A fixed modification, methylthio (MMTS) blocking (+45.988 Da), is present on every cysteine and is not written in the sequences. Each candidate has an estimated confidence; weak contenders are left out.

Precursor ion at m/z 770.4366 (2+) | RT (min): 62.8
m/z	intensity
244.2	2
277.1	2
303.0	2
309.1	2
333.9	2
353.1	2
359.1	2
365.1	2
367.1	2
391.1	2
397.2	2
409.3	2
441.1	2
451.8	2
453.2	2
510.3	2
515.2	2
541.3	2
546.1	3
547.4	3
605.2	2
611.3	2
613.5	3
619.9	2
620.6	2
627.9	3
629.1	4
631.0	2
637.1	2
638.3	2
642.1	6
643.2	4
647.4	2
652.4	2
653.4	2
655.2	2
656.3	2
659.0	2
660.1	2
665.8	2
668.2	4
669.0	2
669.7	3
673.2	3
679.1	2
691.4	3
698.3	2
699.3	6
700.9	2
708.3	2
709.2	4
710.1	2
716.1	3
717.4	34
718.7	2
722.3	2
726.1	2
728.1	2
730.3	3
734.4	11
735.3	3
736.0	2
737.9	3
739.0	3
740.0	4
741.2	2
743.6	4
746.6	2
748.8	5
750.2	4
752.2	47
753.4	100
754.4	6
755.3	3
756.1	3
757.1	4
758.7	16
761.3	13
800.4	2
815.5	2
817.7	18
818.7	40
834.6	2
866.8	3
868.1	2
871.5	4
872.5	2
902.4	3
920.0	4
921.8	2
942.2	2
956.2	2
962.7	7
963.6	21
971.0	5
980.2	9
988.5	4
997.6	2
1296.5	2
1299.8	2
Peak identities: -
Possible identities: unassigned
Precursor neutral mass: 1538.859 Da

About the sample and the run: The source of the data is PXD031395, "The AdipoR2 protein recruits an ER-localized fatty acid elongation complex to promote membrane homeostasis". Organisms in this study: Caenorhabditis elegans and Homo sapiens. Sample details: material: whole worms; extract: anti-HA immunoprecipitate; method: Orbitrap Fusion, CID ion trap. Proteins were cut into peptides with trypsin. Fragmentation technique: CID. Fragment m/z values are accurate only to about 0.5.